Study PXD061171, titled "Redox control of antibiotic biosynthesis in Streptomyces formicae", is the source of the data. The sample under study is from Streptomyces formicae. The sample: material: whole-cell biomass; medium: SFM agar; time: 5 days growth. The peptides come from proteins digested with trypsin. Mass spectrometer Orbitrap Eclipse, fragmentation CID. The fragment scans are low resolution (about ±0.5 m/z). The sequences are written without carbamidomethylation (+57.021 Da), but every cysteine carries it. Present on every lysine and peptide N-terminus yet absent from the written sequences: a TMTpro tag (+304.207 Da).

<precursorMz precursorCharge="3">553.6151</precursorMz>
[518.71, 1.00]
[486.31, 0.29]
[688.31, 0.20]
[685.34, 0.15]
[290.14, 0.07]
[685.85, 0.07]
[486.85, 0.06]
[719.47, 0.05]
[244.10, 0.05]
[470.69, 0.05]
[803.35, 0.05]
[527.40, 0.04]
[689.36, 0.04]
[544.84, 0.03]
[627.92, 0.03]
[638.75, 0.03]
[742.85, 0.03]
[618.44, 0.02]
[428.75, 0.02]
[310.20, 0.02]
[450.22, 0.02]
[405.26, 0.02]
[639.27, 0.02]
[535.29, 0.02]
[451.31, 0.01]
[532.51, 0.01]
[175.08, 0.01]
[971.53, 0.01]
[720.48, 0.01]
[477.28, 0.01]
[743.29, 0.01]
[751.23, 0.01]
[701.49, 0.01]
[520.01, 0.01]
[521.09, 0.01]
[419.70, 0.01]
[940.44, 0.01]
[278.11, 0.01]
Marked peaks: y2 +DR at 290.14, y6 at 688.31, y7 +D at 803.35, y8 +H at 940.44, y8++ at 470.69, b3 +LTV at 618.44, b4 +T at 719.47, b5++ +H at 428.75, b6 +D at 971.53, b6++ at 486.31, b9++ +PAD at 627.92, b10++ +D at 685.34, b11++ +D at 742.85, y6 M+1 at 689.36, b4 M+1 at 720.48
Top hit: LTVTHDPADDDR
Conf.: 99%
Runners-up: none found
PTMs: only the fixed ones
Chemical formula: C63[13C]7H112N18[15N]2O26
Monoisotopic mass: 1657.8232 Da
Precursor mass error: +0.2 ppm
Explained intensity: 41%
Bond coverage: 7 of 11
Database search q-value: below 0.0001
Source protein: Metal-dependent HD superfamily phosphohydrolase (KY5_3652, A0A291QA51)
Stretches of unproven order: L1-V3, P7-D9